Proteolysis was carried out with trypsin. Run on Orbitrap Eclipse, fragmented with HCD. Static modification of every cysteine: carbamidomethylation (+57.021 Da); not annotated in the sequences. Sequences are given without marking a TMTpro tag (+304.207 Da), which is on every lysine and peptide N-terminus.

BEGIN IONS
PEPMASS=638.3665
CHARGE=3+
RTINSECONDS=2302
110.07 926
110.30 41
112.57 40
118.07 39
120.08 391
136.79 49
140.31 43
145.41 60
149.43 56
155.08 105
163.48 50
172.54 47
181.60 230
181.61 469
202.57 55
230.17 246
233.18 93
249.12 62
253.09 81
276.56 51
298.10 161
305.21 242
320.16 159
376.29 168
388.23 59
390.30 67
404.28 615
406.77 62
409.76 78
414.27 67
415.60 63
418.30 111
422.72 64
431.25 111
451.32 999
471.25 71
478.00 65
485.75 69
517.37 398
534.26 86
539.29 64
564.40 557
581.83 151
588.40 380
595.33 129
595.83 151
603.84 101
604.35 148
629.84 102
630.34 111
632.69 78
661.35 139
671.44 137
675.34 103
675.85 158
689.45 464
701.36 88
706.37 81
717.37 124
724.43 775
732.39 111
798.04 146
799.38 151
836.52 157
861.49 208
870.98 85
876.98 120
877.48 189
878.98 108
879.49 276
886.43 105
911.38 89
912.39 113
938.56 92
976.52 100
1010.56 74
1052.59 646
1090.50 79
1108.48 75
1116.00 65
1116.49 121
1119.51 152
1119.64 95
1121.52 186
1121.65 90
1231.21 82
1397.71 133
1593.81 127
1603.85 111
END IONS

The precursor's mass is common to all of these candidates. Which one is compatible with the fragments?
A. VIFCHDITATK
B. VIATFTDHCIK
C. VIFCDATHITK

Candidate B, VIATFTDHCIK.

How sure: 99%
Matched peaks: 110.07 is immonium H; 120.08 is immonium F; 249.12 is int TF; 253.09 is int DH; 298.10 is int HC; 305.21 is tag ion; 320.16 is int ATF; 376.29 is a1; 404.28 is b1; 431.25 is y4^2+; 451.32 is y1; 517.37 is b2; 539.29 is y6^2+; 564.40 is y2; 588.40 is b3; 595.33 is b8^2+; 595.83 is b8^2+ isotope; 632.69 is precursor-17^3+; 671.44 is b4-18; 675.34 is b9^2+; 675.85 is b9^2+ isotope; 689.45 is b4; 724.43 is y3; 836.52 is b5; 861.49 is y4; 976.52 is y5; 1052.59 is b7